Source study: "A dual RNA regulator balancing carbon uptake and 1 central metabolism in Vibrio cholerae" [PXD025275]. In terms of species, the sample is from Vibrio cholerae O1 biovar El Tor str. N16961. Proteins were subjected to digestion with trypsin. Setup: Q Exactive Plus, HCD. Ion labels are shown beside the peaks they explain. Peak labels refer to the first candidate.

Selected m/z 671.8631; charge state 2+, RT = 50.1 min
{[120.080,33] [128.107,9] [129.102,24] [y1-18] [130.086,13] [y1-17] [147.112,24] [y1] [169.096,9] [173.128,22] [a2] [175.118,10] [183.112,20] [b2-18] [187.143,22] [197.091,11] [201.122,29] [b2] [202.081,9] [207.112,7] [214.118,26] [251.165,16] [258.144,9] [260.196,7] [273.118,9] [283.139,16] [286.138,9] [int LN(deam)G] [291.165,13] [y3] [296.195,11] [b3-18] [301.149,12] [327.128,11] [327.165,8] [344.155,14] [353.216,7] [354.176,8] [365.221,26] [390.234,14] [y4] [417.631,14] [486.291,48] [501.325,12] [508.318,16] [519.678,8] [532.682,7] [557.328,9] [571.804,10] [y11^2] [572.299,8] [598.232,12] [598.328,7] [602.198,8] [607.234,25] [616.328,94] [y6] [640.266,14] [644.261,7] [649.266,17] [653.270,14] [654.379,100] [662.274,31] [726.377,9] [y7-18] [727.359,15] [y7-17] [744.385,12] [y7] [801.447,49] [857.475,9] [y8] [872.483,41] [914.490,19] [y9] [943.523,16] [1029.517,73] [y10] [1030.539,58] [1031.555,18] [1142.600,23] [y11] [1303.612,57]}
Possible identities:
#1 VTLN(deam)GLQPEVGSK, probability 99%
Mods: deamidation on N4 | Elemental formula: C58H99N15O21 | Monoisotopic mass: 1341.7140 Da | Explained intensity: 34% | Bonds covered: 9 of 12 | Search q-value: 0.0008 | Protein match: Pseudouridine synthase (VC_2223, Q9KPY9) | Location: 45-57 | Observed mass: 1341.712 Da